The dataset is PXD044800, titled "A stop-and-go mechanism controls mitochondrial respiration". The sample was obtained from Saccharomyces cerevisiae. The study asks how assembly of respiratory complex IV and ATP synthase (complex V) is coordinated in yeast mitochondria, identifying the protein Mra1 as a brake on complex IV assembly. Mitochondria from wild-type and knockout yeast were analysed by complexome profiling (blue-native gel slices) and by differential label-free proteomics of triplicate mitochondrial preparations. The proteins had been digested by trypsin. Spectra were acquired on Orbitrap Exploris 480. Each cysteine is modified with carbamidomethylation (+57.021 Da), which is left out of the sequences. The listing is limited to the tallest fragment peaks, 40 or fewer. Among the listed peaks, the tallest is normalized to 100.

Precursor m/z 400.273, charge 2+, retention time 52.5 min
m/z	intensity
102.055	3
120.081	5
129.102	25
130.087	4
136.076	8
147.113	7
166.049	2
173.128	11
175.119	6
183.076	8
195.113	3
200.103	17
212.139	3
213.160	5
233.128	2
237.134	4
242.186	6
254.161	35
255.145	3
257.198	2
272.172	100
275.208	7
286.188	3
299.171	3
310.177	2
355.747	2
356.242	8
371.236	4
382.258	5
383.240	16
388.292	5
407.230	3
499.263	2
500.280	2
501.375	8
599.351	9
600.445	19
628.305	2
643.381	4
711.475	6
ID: AQVLLKK (0.99)
Calculated mass: 798.5327 Da | Explained intensity: 33% | Cleavages seen: 5 of 6 | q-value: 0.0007 | Protein match: Mitochondrial inner membrane m-AAA protease component YTA12 (YTA12, P40341) | Residues: 765-771 | Neutral mass: 798.531 Da | Specificity: one end was not made by the enzyme | Order taken from the database: A1-Q2
Identified fragments:
102.055	3	?
120.081	5	?
129.102	25	y1-H2O
130.087	4	y1-NH3
136.076	8	?
147.113	7	y1
166.049	2	?
173.128	11	?
175.119	6	?
183.076	8	b2-NH3
195.113	3	?
200.103	17	b2
212.139	3	?
213.160	5	?
233.128	2	?
237.134	4	?
242.186	6	?
254.161	35	?
255.145	3	?
257.198	2	y2-H2O
272.172	100	?
275.208	7	y2
286.188	3	?
299.171	3	b3
310.177	2	?
355.747	2	?
356.242	8	y6-NH3(2+)
371.236	4	?
382.258	5	?
383.240	16	?
388.292	5	y3
407.230	3	?
499.263	2	?
500.280	2	?
501.375	8	y4
599.351	9	?
600.445	19	y5
628.305	2	?
643.381	4	?
711.475	6	y6-NH3